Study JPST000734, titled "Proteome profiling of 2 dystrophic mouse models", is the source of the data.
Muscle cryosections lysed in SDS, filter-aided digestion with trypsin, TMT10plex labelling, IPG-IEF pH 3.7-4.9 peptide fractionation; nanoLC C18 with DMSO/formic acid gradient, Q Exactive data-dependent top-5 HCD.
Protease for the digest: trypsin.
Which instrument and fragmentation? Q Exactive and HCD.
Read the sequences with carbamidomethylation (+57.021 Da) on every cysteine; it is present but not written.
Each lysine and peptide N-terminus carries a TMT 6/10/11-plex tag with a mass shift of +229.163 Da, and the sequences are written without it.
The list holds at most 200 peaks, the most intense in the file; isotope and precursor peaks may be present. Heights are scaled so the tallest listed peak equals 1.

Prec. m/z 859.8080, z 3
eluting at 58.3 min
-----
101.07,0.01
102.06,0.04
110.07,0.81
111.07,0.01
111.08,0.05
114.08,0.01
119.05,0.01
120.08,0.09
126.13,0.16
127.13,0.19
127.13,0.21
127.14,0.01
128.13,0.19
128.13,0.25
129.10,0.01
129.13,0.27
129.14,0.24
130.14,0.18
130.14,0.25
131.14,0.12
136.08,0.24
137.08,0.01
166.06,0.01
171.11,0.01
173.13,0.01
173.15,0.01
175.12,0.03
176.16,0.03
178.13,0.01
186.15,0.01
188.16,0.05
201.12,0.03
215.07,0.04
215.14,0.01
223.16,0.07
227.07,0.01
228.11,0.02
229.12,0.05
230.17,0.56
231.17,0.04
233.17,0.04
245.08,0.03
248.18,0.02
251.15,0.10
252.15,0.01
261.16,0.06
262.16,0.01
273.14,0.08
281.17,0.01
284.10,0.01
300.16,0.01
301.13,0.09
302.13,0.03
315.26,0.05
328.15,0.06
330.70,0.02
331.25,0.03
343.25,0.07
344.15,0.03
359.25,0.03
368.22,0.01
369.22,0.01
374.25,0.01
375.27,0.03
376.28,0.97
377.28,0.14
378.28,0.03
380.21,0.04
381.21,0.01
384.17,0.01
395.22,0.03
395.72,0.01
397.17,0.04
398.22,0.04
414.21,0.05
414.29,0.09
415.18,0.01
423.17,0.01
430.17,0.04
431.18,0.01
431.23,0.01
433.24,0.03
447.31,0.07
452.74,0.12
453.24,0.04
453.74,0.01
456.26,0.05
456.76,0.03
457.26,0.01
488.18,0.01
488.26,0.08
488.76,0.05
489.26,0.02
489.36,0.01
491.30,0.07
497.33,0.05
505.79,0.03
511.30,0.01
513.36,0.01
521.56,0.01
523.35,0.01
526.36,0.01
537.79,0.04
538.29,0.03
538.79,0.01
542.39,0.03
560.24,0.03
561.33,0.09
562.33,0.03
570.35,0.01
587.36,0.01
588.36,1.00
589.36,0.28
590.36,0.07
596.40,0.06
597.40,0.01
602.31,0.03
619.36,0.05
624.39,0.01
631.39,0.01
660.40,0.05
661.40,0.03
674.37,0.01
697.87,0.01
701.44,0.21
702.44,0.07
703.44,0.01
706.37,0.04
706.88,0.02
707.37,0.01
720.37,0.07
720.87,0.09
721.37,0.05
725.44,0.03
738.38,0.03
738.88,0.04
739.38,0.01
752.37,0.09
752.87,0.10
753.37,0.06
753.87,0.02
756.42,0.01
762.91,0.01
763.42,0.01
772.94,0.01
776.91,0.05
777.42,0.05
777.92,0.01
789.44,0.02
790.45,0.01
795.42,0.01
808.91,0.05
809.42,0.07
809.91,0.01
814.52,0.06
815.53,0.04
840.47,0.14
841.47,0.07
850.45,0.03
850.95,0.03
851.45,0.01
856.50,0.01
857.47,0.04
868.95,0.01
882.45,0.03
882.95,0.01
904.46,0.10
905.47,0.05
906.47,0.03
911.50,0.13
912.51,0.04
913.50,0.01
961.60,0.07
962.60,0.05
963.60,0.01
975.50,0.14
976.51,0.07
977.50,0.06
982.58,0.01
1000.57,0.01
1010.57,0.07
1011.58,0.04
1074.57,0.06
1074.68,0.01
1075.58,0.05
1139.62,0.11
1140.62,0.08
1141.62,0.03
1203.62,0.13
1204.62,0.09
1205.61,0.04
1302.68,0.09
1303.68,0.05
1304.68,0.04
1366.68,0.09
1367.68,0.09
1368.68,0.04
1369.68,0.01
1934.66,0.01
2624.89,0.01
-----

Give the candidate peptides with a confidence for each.
LAM[Oxidation]VEDAVEYHLFLIPDK (confidence 99%)

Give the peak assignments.
376.28 [y1], 491.30 [y2], 588.36 [y3], 701.44 [y4], 814.52 [y5], 961.60 [y6], 1074.68 [y7], 343.25 [b1], 414.29 [b2], 561.33 [b3], 660.40 [b4], 789.44 [b5], 904.46 [b6], 975.50 [b7], 1074.57 [b8], 1203.62 [b9], 1366.68 [b10], 752.37 [b11(2+)], 808.91 [b12(2+)], 882.45 [b13(2+)], 359.25 [y1-NH3], 570.35 [y3-H2O], 497.33 [b3-CH4SO], 596.40 [b4-CH4SO], 725.44 [b5-CH4SO], 840.47 [b6-CH4SO], 911.50 [b7-CH4SO], 1010.57 [b8-CH4SO], 1139.62 [b9-CH4SO], 1302.68 [b10-CH4SO], 315.26 [a1], 171.11 [internal AV], 201.12 [internal VE-CO], 223.16 [internal HL-CO], 227.07 [internal ED-H2O], 229.12 [internal VE], 233.17 [internal LF-CO], 245.08 [internal ED], 251.15 [internal HL], 261.16 [internal LF], 273.14 [internal YH-CO], 300.16 [internal AVE], 301.13 [internal YH], 344.15 [internal VED], 374.25 [internal LFL], 398.22 [internal HLF], 414.21 [internal YHL], 415.18 [internal VEDA], 430.17 [internal EYH], 511.30 [internal HLFL], 102.06 [immonium E], 110.07 [immonium H], 120.08 [immonium F], 136.08 [immonium Y], 230.17 [intact tag], 126.13 [tag reporter], 127.13 [tag reporter], 127.13 [tag reporter], 127.14 [tag reporter], 128.13 [tag reporter], 128.13 [tag reporter], 129.13 [tag reporter], 129.14 [tag reporter], 130.14 [tag reporter], 130.14 [tag reporter], 131.14 [tag reporter], 111.08 [immonium H 13C], 137.08 [immonium Y 13C], 231.17 [intact tag 13C], 252.15 [internal HL 13C], 262.16 [internal LF 13C], 302.13 [internal YH 13C], 377.28 [y1 13C], 378.28 [y1 13C2], 431.18 [internal EYH 13C], 562.33 [b3 13C], 589.36 [y3 13C], 590.36 [y3 13C2], 597.40 [b4-CH4SO 13C], 661.40 [b4 13C], 702.44 [y4 13C], 703.44 [y4 13C2], 752.87 [b11(2+) 13C], 753.37 [b11(2+) 13C2], 753.87 [b11(2+) 13C3], 790.45 [b5 13C], 809.42 [b12(2+) 13C], 809.91 [b12(2+) 13C2], 815.53 [y5 13C], 841.47 [b6-CH4SO 13C], 882.95 [b13(2+) 13C], 905.47 [b6 13C], 912.51 [b7-CH4SO 13C], 962.60 [y6 13C], 963.60 [y6 13C2], 976.51 [b7 13C], 977.50 [b7 13C2], 1011.58 [b8-CH4SO 13C], 1075.58 [b8 13C], 1140.62 [b9-CH4SO 13C], 1141.62 [b9-CH4SO 13C2], 1204.62 [b9 13C], 1205.61 [b9 13C2], 1303.68 [b10-CH4SO 13C], 1304.68 [b10-CH4SO 13C2], 1367.68 [b10 13C], 1368.68 [b10 13C2], 1369.68 [b10 13C3]